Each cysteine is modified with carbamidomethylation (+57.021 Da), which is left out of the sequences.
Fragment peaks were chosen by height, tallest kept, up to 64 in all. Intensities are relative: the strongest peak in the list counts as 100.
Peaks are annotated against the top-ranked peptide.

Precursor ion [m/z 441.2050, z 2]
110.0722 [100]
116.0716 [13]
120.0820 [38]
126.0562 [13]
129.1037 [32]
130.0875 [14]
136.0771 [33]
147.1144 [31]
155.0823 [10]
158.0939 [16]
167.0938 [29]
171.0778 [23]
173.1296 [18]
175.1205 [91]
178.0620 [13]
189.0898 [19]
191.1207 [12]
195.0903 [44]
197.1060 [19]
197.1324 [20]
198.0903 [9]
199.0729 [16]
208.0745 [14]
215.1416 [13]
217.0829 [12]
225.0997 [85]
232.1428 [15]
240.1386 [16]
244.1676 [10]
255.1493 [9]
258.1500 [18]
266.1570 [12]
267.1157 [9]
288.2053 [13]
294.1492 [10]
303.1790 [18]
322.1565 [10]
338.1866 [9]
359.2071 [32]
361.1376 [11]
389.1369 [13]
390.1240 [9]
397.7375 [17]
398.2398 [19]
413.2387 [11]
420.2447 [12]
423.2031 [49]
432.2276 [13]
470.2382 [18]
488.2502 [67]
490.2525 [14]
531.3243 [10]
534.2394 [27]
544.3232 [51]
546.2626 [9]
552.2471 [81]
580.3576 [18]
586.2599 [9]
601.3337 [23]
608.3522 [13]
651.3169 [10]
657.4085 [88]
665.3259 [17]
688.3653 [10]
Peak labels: 175.12 = y1, 552.25 = y4, 488.25 = y4-CH4SO, 423.20 = y3, 359.21 = y3-CH4SO, 534.24 = y4-H2O, 601.33 = y5-CH4SO, 189.09 = a2, 665.33 = y5, 199.07 = b2-H2O, 158.09 = y1-NH3, 217.08 = b2, 688.37 = y6-CH4SO, 322.16 = y2
Ranking:
  ESIETM(ox)R	0.99
Mods: oxidation on M6; Chemical formula: C34H60N10O15S; Calculated mass: 880.3960 Da; Protein's organism: Homo sapiens

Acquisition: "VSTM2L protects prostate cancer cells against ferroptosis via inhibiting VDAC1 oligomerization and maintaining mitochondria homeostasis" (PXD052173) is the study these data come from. Sample: Homo sapiens. Recorded for this sample: strain: LNCaP; material: cells; health: prostate cancer; genotype: overexpression of Flag-VDAC1; treatment: anti-Flag pull-down of VDAC1; extract: anti-Flag immunoprecipitate, gel bands. Peptides were produced with trypsin as the protease. Run on Q Exactive HF, fragmented with HCD.